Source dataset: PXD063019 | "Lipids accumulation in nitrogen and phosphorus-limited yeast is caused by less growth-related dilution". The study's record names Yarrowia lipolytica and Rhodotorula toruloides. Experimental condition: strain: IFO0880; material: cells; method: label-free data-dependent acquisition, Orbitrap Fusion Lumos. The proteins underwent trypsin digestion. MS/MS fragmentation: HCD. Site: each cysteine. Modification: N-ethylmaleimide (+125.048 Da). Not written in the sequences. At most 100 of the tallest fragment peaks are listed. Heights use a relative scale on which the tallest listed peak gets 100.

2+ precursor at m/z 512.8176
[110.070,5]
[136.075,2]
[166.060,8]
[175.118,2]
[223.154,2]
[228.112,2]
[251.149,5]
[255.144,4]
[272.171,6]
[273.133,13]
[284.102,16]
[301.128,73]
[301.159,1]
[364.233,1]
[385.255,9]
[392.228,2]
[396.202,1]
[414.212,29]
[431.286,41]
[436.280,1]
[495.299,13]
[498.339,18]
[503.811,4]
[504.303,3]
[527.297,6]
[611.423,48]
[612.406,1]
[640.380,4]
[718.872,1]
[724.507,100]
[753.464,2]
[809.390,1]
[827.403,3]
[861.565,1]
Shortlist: {"YHLLILPR": 0.99}
Formula: C50H81N13O10; Cleavages seen: 7 of 7; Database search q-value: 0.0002; Observed mass: 1023.621 Da; Stretches of unproven order: none
Annotated peaks:
  110.07 Imm-H
  136.08 Imm-Y
  175.12 y1
  223.15 int HL-CO
  251.15 int HL
  255.14 y2-NH3
  272.17 y2
  273.13 a2
  301.13 b2
  364.23 int HLL
  385.26 y3
  396.20 b3-H2O
  414.21 b3
  431.29 y7++
  498.34 y4
  503.81 p-H2O++
  504.30 p-NH3++
  527.30 b4
  611.42 y5
  640.38 b5
  724.51 y6
  753.46 b6
  861.57 y7